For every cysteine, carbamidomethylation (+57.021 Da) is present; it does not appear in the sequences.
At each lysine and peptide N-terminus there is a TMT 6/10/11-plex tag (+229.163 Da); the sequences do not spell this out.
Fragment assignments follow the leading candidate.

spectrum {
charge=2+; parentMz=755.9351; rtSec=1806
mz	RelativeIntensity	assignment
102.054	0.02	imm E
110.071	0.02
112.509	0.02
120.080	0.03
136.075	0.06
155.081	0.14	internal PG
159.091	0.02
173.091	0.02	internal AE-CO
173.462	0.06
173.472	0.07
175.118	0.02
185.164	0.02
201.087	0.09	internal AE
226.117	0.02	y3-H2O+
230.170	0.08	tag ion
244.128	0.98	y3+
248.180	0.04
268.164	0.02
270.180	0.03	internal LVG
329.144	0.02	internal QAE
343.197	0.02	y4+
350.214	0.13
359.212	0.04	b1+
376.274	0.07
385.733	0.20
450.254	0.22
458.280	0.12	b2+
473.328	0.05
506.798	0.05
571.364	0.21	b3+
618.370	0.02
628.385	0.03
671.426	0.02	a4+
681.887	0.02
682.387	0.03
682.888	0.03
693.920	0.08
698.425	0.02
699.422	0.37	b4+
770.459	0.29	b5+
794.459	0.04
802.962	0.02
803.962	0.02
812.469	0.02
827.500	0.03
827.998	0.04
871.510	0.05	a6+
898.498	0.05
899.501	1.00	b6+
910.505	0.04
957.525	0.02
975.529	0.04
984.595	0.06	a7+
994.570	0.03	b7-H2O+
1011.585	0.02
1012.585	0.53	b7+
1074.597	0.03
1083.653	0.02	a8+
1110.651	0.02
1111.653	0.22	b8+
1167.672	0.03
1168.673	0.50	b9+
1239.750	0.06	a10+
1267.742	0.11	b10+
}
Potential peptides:
1. EVIQAELVGVPGA, 99%
Monoisotopic mass: 1509.8605 Da
Cleavages seen: 10 of 12
Precursor neutral mass: 1509.856 Da
Order taken from the database: P11-A13

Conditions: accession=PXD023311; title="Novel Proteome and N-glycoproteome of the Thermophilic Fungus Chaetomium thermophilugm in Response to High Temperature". The sample was prepared from Thermochaetoides thermophila. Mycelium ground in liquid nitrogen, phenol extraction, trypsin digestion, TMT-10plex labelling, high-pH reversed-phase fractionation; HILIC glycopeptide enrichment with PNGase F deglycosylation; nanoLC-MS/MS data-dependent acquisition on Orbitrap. Sample conditions: strain: CGMCC 3.17990; material: mycelium; medium: CCM medium; time: 3 days growth; temperature: 30, 50 and 55 °C mixed in one TMT set; fraction: 11. Enzyme used for proteolysis: trypsin. Instrument = Q Exactive Plus; fragmentation = HCD.